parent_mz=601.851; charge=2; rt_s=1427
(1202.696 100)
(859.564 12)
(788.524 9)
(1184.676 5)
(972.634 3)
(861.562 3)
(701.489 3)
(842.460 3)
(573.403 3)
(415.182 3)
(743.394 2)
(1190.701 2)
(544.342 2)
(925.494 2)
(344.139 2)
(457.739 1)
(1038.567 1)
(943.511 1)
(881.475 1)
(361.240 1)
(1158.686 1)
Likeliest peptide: DDLASKIVTLK
P(correct): 99%
Close rivals: -
Intensity explained: 91%; Bond coverage: 9 of 10; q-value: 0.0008; Measured neutral mass: 1201.687 Da; Specificity: one end was not made by the enzyme
Fragment annotation: b3+ at 344.14, y3+ at 361.24, b4+ at 415.18, y10++ at 544.34, y5+ at 573.40, y6+ at 701.49, b7+ at 743.39, y7+ at 788.52, b8+ at 842.46, y8+ at 859.56, b9-H2O+ at 925.49, b9+ at 943.51, y9+ at 972.63, b10-H2O+ at 1038.57, precursor+ at 1202.70

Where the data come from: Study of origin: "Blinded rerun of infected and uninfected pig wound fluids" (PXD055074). The material is from Sus scrofa domesticus. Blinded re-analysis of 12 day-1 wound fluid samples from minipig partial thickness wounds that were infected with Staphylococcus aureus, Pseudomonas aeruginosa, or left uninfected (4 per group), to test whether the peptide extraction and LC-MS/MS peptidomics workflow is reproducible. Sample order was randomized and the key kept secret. Sample conditions: material: wound fluid from dressing; time: 24 hours post infection (day 1); extract: endogenous peptides (30 kDa filtrate). Proteolysis was carried out with trypsin. Instrument for these spectra: timsTOF HT.